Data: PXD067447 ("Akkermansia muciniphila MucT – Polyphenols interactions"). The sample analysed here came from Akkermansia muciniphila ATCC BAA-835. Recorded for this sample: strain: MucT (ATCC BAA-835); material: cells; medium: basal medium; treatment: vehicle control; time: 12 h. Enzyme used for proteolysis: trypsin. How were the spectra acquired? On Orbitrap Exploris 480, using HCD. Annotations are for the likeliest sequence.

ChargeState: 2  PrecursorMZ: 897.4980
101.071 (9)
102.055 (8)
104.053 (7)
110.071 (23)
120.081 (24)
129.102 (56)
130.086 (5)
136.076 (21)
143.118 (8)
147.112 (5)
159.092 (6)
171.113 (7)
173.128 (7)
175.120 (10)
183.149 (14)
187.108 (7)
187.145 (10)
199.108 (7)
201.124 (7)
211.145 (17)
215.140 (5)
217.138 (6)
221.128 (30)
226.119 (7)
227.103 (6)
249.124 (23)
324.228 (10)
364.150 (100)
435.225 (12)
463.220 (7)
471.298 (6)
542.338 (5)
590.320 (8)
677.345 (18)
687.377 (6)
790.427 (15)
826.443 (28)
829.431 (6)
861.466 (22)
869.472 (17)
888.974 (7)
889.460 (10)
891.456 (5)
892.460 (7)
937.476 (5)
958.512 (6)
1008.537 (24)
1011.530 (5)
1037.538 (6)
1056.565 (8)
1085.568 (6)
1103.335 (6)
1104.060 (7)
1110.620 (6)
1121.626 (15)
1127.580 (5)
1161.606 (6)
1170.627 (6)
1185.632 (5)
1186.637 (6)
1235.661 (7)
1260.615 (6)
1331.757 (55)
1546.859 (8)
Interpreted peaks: immonium F = 120.081; y1-H2O = 129.102; y1-NH3 = 130.086; y1 = 147.112; internal IS-CO = 173.128; internal PL-CO = 183.149; internal IS = 201.124; internal PL = 211.145; a2 = 221.128; b2 = 249.124; internal PLL = 324.228; b3 = 364.150; a4 = 435.225; b4 = 463.220; internal PLLF = 471.298; internal PLLFA = 542.338; y5 = 590.320; y6 = 677.345; y7 = 790.427; y8 = 861.466; precursor-NH3^2+ = 888.974; y9 = 1008.537; y10 = 1121.626; b11-H2O = 1186.637; y12 = 1331.757
Best match: TFDVPLLFAISTDNLK
Reliability: 0.90
Next best: none found
PTMs: none; Elemental formula: C84H132N18O25; Theoretical neutral mass: 1792.9611 Da; Precursor error: +11.3 ppm; Explained intensity: 61%; From protein: Alpha-1,3-galactosidase B (glaB, B2UNU8); Location: 719-734; Species: Akkermansia muciniphila; Stretches of unproven order: T1-F2, P5-L6, T12-L15